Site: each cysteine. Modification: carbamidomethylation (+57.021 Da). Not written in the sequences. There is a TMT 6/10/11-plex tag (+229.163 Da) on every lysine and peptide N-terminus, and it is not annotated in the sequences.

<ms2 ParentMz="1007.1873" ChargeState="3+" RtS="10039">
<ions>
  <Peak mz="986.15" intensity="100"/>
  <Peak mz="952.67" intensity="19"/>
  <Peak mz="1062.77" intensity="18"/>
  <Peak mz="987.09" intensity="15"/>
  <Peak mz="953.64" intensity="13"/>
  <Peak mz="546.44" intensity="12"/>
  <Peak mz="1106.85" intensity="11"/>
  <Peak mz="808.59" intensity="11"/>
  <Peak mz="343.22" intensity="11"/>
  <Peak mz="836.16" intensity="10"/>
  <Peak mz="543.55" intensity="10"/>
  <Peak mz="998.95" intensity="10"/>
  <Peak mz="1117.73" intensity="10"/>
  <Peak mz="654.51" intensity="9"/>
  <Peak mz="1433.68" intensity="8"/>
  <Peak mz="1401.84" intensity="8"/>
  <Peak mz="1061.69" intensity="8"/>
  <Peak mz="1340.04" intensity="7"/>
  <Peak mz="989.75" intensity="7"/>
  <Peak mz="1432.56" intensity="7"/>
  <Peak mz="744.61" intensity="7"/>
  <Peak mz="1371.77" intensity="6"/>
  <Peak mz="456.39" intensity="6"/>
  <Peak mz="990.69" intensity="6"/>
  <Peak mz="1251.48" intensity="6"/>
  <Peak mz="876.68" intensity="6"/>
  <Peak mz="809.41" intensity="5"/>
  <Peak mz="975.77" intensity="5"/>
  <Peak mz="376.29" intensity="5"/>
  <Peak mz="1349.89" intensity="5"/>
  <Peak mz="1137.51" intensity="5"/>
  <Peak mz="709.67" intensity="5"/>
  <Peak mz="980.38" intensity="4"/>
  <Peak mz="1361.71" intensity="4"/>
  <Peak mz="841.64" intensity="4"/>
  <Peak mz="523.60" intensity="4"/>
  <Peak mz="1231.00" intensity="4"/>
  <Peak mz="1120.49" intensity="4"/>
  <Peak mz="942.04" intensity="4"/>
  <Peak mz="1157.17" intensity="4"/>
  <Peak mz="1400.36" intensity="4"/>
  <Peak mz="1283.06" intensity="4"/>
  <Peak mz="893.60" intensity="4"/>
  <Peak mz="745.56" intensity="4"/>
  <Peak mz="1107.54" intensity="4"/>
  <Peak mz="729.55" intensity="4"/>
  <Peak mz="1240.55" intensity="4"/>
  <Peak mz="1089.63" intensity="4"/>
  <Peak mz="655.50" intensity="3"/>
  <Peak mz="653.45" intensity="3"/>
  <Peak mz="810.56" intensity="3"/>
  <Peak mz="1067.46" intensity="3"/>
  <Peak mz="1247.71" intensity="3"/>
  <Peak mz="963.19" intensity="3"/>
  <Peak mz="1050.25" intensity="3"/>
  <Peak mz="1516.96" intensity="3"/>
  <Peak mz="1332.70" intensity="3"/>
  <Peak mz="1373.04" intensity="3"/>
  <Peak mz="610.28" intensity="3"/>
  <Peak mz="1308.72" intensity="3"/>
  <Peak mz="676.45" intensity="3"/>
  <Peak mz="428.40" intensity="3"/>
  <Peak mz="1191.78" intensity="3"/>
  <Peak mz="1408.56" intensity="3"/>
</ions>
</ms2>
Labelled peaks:
  343.22 b1
  376.29 y1
  428.40 a2
  456.39 b2
  543.55 b3
  610.28 y3
  709.67 y4
  729.55 b5
  808.59 y5
  809.41 y5 iso1
  836.16 b14^2
  876.68 b6
  989.75 b7
  1106.85 b20^2
  1117.73 b9
  1332.70 y11-NH3
  1349.89 y11
Proposed sequence: LISGEFIGALAMSEPNAGSDVVSM(ox)K with a sodium ion in place of a proton (+21.982 Da) (unlocalised) - fairly high
Protein's organism: Mus musculus

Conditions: The sample was sourced from Mus musculus. Conditions of this sample: strain: Diversity Outbred; material: heart; mixed in run: 10 mice of ages 6, 12 and 18 months, both sexes. The protease here was trypsin. Measured on Orbitrap Fusion (CID). Fragment masses are of low resolution, good to about 0.5 m/z.